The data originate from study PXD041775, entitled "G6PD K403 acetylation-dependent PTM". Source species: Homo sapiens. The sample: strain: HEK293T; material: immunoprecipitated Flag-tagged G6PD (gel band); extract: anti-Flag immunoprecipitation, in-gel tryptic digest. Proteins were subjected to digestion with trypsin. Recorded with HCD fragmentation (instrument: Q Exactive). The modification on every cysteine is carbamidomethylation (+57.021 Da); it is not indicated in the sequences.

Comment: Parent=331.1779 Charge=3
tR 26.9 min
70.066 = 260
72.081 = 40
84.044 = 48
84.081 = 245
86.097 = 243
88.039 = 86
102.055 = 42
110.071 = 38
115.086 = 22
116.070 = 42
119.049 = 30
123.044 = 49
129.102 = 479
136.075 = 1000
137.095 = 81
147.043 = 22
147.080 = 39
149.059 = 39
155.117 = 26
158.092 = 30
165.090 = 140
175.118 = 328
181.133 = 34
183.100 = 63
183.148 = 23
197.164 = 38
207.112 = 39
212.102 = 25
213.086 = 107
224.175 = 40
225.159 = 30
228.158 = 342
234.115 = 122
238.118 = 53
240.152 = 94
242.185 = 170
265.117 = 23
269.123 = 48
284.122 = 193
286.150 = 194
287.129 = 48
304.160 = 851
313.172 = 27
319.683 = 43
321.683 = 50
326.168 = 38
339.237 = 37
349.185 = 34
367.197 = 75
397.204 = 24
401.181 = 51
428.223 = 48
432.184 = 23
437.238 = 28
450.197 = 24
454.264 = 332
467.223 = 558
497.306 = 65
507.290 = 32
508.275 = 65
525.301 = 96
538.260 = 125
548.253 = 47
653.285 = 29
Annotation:
175.118,y1 +R
304.160,y2 +E
467.223,y3 +Y
234.115,y3^2
538.260,y4 +A
653.285,y5 +D
242.185,b2 +KL
339.237,b3 +P
454.264,b4 +D
525.301,b5 +A
158.092,y1-NH3
286.150,y2-H2O
450.197,y3-NH3
224.175,b2-H2O
225.159,b2-NH3
437.238,b4-NH3
507.290,b5-H2O
508.275,b5-NH3
497.306,a5
213.086,int PD
284.122,int PDA
326.168,int LPD
397.204,int LPDA
70.066,P immonium
84.044,E-H2O immonium
84.081,K-NH3 immonium
86.097,L/I immonium
88.039,D immonium
102.055,E immonium
136.075,Y immonium
Possible identities:
#1 KLPDAYER	almost certain, 99%
Modified residues: none; Molecular formula: C44H70N12O14; Monoisotopic mass: 990.5134 Da; Precursor mass error: -1.6 ppm; Backbone bonds with an ion: 6 of 7; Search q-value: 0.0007; Protein match: Glucose-6-phosphate 1-dehydrogenase (G6PD, P11413); Termini: one end was not made by the enzyme